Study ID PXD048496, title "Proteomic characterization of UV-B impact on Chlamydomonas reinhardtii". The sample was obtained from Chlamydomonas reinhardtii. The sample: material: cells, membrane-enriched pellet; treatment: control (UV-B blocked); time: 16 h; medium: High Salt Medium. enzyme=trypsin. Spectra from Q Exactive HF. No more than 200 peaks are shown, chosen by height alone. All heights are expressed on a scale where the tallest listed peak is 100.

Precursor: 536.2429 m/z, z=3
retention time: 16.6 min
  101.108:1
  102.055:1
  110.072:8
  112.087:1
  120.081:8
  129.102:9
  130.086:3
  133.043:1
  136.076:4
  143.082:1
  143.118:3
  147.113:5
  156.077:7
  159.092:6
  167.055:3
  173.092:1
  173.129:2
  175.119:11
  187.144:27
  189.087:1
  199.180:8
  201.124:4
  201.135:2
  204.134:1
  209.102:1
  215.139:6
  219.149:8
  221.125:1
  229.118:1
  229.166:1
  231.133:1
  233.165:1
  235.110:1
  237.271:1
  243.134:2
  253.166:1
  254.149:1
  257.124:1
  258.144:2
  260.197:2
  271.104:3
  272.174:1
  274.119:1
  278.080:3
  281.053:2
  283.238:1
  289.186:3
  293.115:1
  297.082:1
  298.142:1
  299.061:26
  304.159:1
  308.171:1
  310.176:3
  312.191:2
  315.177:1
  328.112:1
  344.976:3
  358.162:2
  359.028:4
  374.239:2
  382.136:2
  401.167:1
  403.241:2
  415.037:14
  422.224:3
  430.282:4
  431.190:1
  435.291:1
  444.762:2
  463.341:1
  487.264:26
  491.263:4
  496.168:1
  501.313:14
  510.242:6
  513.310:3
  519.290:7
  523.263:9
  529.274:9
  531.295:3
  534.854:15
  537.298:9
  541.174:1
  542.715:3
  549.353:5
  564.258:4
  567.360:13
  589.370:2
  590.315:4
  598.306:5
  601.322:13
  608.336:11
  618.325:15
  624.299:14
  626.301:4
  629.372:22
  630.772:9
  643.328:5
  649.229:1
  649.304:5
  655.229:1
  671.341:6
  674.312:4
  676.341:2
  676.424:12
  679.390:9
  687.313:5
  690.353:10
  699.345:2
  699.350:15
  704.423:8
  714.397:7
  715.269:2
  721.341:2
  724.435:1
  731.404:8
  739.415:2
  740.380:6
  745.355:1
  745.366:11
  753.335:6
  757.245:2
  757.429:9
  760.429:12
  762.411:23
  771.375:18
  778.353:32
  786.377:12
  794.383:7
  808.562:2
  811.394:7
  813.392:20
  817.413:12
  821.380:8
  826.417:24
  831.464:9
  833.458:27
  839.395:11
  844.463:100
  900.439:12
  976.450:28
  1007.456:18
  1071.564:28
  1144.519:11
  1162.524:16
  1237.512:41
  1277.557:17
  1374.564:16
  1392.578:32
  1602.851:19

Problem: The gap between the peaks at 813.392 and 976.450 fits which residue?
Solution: Difference 163.058, in line with tyrosine (Y) (residue mass 163.063).

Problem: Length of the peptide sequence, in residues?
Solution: The peptide has 12 residues.

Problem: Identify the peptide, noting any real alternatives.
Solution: TLDDWYERKEDH
Posterior probability: 99%

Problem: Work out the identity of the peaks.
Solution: 1392.58 is y10, 976.45 is y7, 187.14 is a2, 813.39 is y6, 1277.56 is y9, 1162.52 is y8, 1374.56 is y10-H2O, 1144.52 is y8-H2O, 529.27 is int. RKED, 630.77 is y9-NH3 2+, 110.07 is immonium H, 156.08 is y1, 753.34 is y11 2+, 215.14 is b2, 159.09 is immonium W, 136.08 is immonium Y, 271.10 is y2, 382.14 is y3-H2O, 102.06 is immonium E, 112.09 is immonium R-NH3, 101.11 is immonium K

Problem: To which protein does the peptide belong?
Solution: Vacuolar proton pump subunit B (CHLRE_02g076350v5, A8IA45), residues 493 to 504.

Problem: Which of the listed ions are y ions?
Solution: y1, y2, y6, y7, y8, y9, y10 and y11.

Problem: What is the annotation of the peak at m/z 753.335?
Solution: m/z 753.335: y11 2+, the last 11 residues (LDDWYERKEDH), charge 2+.

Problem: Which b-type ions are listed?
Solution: b2.